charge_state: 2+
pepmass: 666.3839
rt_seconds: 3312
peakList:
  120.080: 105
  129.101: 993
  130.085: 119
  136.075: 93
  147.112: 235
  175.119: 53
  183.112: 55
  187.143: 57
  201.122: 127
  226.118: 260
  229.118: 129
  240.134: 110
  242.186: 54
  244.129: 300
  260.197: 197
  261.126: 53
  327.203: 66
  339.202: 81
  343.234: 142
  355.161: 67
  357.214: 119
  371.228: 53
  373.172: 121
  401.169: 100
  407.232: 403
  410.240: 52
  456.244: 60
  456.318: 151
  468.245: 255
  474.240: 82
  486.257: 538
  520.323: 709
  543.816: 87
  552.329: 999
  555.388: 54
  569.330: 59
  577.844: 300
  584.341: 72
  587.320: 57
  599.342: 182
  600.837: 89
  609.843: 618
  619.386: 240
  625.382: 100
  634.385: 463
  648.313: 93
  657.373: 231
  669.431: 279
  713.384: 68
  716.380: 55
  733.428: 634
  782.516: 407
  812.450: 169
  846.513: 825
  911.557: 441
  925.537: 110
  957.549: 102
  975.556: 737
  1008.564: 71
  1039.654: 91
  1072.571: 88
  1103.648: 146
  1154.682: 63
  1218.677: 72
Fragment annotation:
  552.329 y9++
  129.101 y1-H2O+
  846.513 y7+
  975.556 y8+
  733.428 y6+
  609.843 y10++
  486.257 b4+
  634.385 p-CH4SO++
  911.557 y8-CH4SO+
  782.516 y7-CH4SO+
  407.232 y3+
  244.129 internal DK
  577.844 y10-CH4SO++
  669.431 y6-CH4SO+
  468.245 b4-H2O+
  619.386 y5+
  147.112 y1+
  657.373 p-H2O++
  260.197 y2+
  599.342 b5+
  812.450 b7+
  456.318 y4-CH4SO+
  1103.648 y9+
  343.234 y3-CH4SO+
  229.118 b2+
  201.122 a2+
  373.172 internal DKE
  357.214 b3+
  130.085 y1-NH3+
  925.537 b8+
  957.549 y8-H2O+
  1039.654 y9-CH4SO+
  600.837 y10-H2O++
  1072.571 b9+
  543.816 y9-NH3++
  474.240 internal NVIM(+15.99)
  339.202 b3-H2O+
  1218.677 y10+
  713.384 b6+
  355.161 internal DKE-H2O
  327.203 internal LNV
  1154.682 y10-CH4SO+
  456.244 internal ELNV
  555.388 y5-CH4SO+
  242.186 y2-H2O+
  371.228 internal KEL
  261.126 internal IM(+15.99)
Top candidate: IDKELNVIM(+15.99)IK 0.99
Calculated monoisotopic mass: 1330.7530 Da | Precursor mass error: +0.2 ppm | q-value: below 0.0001 | Measured neutral mass: 1330.753 Da | Order taken from the database: none

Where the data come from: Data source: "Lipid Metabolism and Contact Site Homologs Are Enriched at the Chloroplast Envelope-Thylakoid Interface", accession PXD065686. Biological source: Lathyrus oleraceus. The sample: material: chloroplast membrane fraction; extract: sucrose gradient membrane fraction, in-gel tryptic digest. Proteins were cut into peptides with trypsin. The instrument was Orbitrap Eclipse.